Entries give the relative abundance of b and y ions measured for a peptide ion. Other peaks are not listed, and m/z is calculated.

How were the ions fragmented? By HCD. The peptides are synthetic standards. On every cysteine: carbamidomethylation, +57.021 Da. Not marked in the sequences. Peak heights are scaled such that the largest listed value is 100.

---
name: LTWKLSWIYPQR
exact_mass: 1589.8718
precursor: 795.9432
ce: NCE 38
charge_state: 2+
mass: [175.119,215.139,303.178,400.230,529.313,563.294,595.838,596.332,642.397,676.378,729.429,862.457,915.509,949.489,1062.573,1190.668,1191.656,1376.747,1477.795]
y: [23.0,7.0,3.0,45.0,6.0,38.0,7.0,4.0,12.0,30.0,2.0,34.0,1.0,100.0,88.0,24.0,17.0,8.0,1.0]
label: ["y1","b2","y2","y3","b4","y4","y9^2+","b9^2+","b5","y5","b6","y6","b7","y7","y8","y9","b9","y10","y11"]

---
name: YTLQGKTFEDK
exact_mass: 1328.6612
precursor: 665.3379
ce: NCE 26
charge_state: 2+
mass: [147.113,262.140,265.118,533.282,583.806,639.298,824.415,952.473,1065.557,1068.536,1183.563]
y: [14.3,57.1,42.8,100.0,57.1,28.6,85.7,42.8,42.8,28.6,14.3]
label: ["y1","y2","b2","y9^2+","y10^2+","y5","y7","y8","y9","b9","b10"]

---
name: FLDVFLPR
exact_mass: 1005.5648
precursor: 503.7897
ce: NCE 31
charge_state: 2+
mass: [175.119,261.160,272.172,376.187,385.256,475.255,532.324,631.393,746.420,859.504]
y: [2.0,13.0,9.0,20.0,8.0,2.0,36.0,28.0,100.0,12.0]
label: ["y1","b2","y2","b3","y3","b4","y4","y5","y6","y7"]

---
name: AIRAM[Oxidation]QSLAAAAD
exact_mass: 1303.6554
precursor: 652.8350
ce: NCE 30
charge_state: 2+
mass: [185.128,205.082,276.119,347.156,444.242,479.761,515.279,746.368,774.393,958.514,1029.551,1100.588,1120.542]
y: [87.0,100.0,9.0,8.0,2.0,10.0,8.0,6.0,2.0,32.0,25.0,27.0,27.0]
label: ["b2","y2","y3","y4","b8^2+","b9^2+","b10^2+","y8","b7","b9","b10","b11","y11"]

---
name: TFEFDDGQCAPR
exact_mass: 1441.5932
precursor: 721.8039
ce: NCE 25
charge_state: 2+
mass: [175.119,249.123,272.172,343.209,378.166,459.690,503.239,525.234,533.225,597.746,631.298,640.261,671.280,688.320,755.288,803.346,918.373,940.368,1065.442,1100.399,1171.436,1194.484,1341.553]
y: [3.0,80.0,40.0,18.0,44.0,2.0,26.0,7.0,9.0,13.0,7.0,5.0,10.0,37.0,4.0,37.0,74.0,3.0,98.0,3.0,3.0,100.0,1.0]
label: ["y1","b2","y2","y3","b3","y8^2+","y4","b4","y9^2+","y10^2+","y5","b5","y11^2+","y6","b6","y7","y8","b8","y9","b9","b10","y10","y11"]

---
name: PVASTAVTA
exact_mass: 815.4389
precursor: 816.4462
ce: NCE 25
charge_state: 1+
mass: [191.103,197.128,268.166,355.198,456.245,462.256,527.282,549.288,620.325,626.351,727.398]
y: [2.0,4.0,22.0,17.0,17.0,2.0,86.0,5.0,2.0,100.0,43.0]
label: ["y2","b2","b3","b4","b5","y5","b6","y6","y7","b7","b8"]

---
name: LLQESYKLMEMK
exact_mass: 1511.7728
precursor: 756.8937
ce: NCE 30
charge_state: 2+
mass: [147.113,227.175,278.153,355.234,407.196,484.277,515.259,538.236,571.309,579.780,643.810,651.320,700.352,734.372,779.415,942.479,975.551,1029.511,1106.591,1158.553,1235.634,1286.612,1366.675,1399.696]
y: [42.7,49.3,84.0,36.0,16.0,12.0,6.7,29.3,4.0,10.7,100.0,36.0,86.7,53.3,29.3,25.3,17.3,68.0,12.0,85.4,33.3,65.3,8.0,4.0]
label: ["y1","b2","y2","b3","y3","b4","y8^2+","y4","b5","y9^2+","y10^2+","y5","y11^2+","b6","y6","y7","b8","y8","b9","y9","b10","y10","b11","y11"]

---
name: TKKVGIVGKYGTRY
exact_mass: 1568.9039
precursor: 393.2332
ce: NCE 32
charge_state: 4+
mass: [182.081,230.150,248.629,257.671,314.213,315.171,330.161,338.182,358.245,358.894,392.258,394.208,422.719,439.230,447.594,456.305,457.313,472.253,490.293,496.251,514.335,528.795,557.306,606.840,627.419,659.315,670.888,726.487,783.509,787.410,844.431,943.500]
y: [25.0,6.0,2.0,2.0,2.0,5.0,6.0,3.0,2.0,2.0,1.0,14.0,34.0,11.0,5.0,4.0,3.0,41.0,9.0,100.0,5.0,5.0,17.0,10.0,5.0,72.0,7.0,2.0,1.0,5.0,18.0,4.0]
label: ["y1","b2","y4^2+","b5^2+","b6^2+","y8^3+","y5^2+","y2","b3","b10^3+","b8^2+","y6^2+","y7^2+","y3","y12^3+","b9^2+","b4","y8^2+","y13^3+","y4","b5","y9^2+","y10^2+","y11^2+","b6","y5","y12^2+","b7","b8","y6","y7","y8"]

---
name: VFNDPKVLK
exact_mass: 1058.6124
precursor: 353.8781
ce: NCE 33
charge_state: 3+
mass: [147.113,244.184,247.144,260.197,292.710,350.224,359.265,361.187,407.245,476.214,480.779,487.360,584.413,699.440,701.362,813.483]
y: [61.0,2.0,24.0,45.0,81.0,4.0,46.0,4.0,7.0,5.0,8.0,43.0,100.0,19.0,8.0,19.0]
label: ["y1","y4^2+","b2","y2","y5^2+","y6^2+","y3","b3","y7^2+","b4","y8^2+","y4","y5","y6","b6","y7"]

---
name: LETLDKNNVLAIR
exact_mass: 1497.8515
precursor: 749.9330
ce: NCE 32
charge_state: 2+
mass: [175.119,243.134,288.203,344.182,359.240,457.266,464.290,472.324,514.275,521.804,571.393,572.293,578.346,628.870,685.436,693.391,700.388,799.478,814.430,927.573,1027.542,1042.600,1140.626,1155.684,1211.663,1256.732,1324.747,1385.775]
y: [36.0,75.0,13.0,57.0,30.0,4.0,22.0,32.0,2.0,22.0,16.0,12.0,22.0,84.0,36.0,29.0,3.0,98.0,4.0,68.0,4.0,100.0,2.0,27.0,3.0,35.0,2.0,3.0]
label: ["y1","b2","y2","b3","y3","b4","y8^2+","y4","b9^2+","y9^2+","y5","b5","y10^2+","y11^2+","y6","y12^2+","b6","y7","b7","y8","b9","y9","b10","y10","b11","y11","b12","y12"]

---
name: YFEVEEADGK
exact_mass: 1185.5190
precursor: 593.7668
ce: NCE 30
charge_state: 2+
mass: [147.113,204.134,311.139,319.161,390.198,440.182,519.241,648.284,747.352,876.395,1023.463]
y: [89.0,14.0,42.0,15.0,21.0,17.0,21.0,34.0,51.0,100.0,24.0]
label: ["y1","y2","b2","y3","y4","b3","y5","y6","y7","y8","y9"]

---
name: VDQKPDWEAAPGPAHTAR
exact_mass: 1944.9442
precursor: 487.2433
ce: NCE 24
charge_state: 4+
mass: [175.119,215.103,242.635,269.480,293.159,326.680,343.161,347.204,355.191,403.717,435.211,439.236,474.754,484.263,492.572,499.733,535.251,539.275,555.300,570.770,577.957,616.299,632.315,652.353,683.336,709.374,738.355,806.427,869.415,877.464,998.458,1069.495]
y: [1.0,11.0,2.0,9.0,2.0,10.0,2.0,2.0,6.0,100.0,2.0,14.0,13.0,4.0,2.0,6.0,6.0,5.0,1.0,2.0,9.0,23.0,2.0,6.0,2.0,6.0,10.0,18.0,5.0,1.0,2.0,2.0]
label: ["y1","b2","y4^2+","y8^3+","y9^3+","y6^2+","b3","y3","y7^2+","y8^2+","b7^2+","y9^2+","y10^2+","y4","y14^3+","b8^2+","b9^2+","y11^2+","y5","b10^2+","y16^3+","y17^3+","y12^2+","y6","b6","y7","y14^2+","y8","b7","y9","b8","b9"]

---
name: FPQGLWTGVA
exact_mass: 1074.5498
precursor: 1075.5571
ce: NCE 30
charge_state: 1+
mass: [245.128,373.187,430.208,533.272,543.293,729.372,830.420,887.441,928.489,986.509]
y: [19.0,29.0,76.0,17.0,100.0,64.0,38.0,28.0,33.0,37.0]
label: ["b2","b3","b4","y5","b5","b6","b7","b8","y9","b9"]